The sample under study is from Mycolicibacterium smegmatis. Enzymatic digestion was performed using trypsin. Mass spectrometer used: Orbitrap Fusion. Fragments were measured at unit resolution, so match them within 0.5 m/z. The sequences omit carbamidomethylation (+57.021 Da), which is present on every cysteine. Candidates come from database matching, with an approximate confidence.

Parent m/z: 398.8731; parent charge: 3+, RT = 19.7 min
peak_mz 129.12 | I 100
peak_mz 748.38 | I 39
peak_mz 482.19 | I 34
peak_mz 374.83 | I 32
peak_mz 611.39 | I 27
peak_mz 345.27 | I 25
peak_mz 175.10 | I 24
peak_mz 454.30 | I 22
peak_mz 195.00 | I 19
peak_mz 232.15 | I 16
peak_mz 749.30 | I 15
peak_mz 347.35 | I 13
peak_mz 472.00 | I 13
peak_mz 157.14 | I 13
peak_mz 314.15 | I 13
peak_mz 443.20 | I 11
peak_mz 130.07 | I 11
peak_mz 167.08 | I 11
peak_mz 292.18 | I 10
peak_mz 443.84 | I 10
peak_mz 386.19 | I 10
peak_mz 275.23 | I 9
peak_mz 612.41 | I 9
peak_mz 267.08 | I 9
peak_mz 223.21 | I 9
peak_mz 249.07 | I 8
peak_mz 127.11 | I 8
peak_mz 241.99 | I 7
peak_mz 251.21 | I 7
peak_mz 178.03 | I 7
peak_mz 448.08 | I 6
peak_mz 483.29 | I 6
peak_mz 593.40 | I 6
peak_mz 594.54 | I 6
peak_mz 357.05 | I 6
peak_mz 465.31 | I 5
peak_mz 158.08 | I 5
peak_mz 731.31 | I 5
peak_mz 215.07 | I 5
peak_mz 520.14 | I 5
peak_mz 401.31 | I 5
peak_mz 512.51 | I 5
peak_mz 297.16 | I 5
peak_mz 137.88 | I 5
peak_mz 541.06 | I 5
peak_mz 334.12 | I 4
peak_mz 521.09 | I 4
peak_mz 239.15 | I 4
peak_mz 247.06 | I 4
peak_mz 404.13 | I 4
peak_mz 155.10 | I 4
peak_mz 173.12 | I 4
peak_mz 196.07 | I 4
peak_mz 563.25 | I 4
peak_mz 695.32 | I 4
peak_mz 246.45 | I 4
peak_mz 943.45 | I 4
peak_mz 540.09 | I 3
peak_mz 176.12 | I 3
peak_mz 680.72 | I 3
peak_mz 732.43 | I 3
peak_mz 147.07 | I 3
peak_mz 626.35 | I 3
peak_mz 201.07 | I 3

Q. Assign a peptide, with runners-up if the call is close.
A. DHVCPQLIGR, very strong

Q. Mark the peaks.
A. 482.19 (b8(2+)), 345.27 (y3), 175.10 (y1), 232.15 (y2), 472.00 (y8(2+)), 157.14 (y1-H2O)

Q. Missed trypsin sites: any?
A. None were missed.

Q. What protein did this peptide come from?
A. Starvation-sensing protein RspA (MSMEG_2909, A0QWE0), residues 49 to 58.

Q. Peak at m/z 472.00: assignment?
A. That peak, m/z 472.00, is y8(2+): the last 8 residues (VCPQLIGR), charge 2+.

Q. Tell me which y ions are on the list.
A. y1, y2, y3 and y8.